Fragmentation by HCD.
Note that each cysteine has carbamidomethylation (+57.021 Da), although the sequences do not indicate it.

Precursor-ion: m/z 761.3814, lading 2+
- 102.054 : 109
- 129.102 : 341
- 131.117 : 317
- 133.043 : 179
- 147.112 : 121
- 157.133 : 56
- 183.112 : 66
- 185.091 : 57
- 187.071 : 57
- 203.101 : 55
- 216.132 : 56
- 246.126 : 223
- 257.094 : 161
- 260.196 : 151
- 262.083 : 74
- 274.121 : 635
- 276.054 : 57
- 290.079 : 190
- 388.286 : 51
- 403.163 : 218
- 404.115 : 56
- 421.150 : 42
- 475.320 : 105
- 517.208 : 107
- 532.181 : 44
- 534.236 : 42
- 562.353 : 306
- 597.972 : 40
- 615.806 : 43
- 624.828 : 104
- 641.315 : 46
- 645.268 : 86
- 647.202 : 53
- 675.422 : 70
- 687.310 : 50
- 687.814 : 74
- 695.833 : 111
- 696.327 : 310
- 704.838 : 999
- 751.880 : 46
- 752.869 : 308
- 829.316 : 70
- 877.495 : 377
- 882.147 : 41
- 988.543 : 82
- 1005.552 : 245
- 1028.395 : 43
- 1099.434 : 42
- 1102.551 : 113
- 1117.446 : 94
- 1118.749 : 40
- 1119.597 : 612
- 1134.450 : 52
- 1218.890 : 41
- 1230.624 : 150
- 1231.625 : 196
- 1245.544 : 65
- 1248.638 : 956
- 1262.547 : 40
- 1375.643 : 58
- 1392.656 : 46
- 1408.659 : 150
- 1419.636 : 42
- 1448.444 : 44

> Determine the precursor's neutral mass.
With 1.00728 as the proton mass, (m/z − 1.00728) × 2 = 1520.748 Da.

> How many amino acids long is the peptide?
Peptide length = 13 residues.

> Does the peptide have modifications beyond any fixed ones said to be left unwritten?
None to report.

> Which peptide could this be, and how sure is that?
ICENQDSISSKLK
Assignment confidence: 0.99

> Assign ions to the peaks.
102.054: immonium E, 129.102: y1-18, 133.043: immonium C(cam), 147.112: y1, 216.132: internal-SK, 246.126: a2, 260.196: y2, 262.083: internal-CE-28, 274.121: b2, 290.079: internal-CE, 388.286: y3, 403.163: b3, 475.320: y4, 517.208: b4, 532.181: internal-CENQ, 562.353: y5, 624.828: y11^2+, 645.268: b5, 695.833: y12-18^2+, 696.327: y12-17^2+, 704.838: y12^2+, 752.869: precursor-17^2+, 829.316: b7-18, 877.495: y8, 1005.552: y9, 1117.446: b10-17, 1119.597: y10, 1230.624: y11-18, 1231.625: y11-17, 1245.544: b11-17, 1248.638: y11, 1375.643: b12, 1408.659: y12

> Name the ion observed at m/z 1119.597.
At m/z 1119.597: y10, corresponding to the last 10 residues (NQDSISSKLK), charge 1+.

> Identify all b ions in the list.
b2, b3, b4, b5 and b12.

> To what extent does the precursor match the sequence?
The calculated m/z is 761.3825, so the error is -1.5 ppm.